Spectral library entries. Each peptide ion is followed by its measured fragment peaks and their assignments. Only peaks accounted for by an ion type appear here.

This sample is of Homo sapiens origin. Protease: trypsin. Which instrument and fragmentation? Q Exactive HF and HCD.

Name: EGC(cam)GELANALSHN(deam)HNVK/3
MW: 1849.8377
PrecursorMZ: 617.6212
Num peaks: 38
129.102 63 y1-H2O
130.086 26 y1-NH3
133.043 68 Imm-C(cam)
147.113 75 y1
159.076 12 a2
169.061 36 b2-H2O
187.071 22 b2
246.181 12 y2
257.124 16 internal ANA
299.171 12 internal LAN
300.156 15 internal GEL
329.091 100 b3-H2O
347.102 33 b3
360.224 18 y3
370.209 10 internal LANA
386.112 23 b4-H2O
418.704 6 y7^2
475.246 7 y8^2
497.283 47 y4
510.765 11 y9^2
515.156 21 b5-H2O
558.781 8 y10-H2O^2
567.786 25 y10^2
594.300 24 y11-H2O^2
603.305 44 y11^2
612.309 28 y5
650.841 17 y12-H2O^2
659.847 40 y12^2
715.363 7 y13-H2O^2
724.368 11 y13^2
743.873 16 y14-H2O^2
749.368 17 y6
752.879 29 y14^2
818.392 11 y7-H2O
836.401 39 y7
949.485 16 y8
1020.526 10 y9
1134.566 11 y10
Certainty: near certain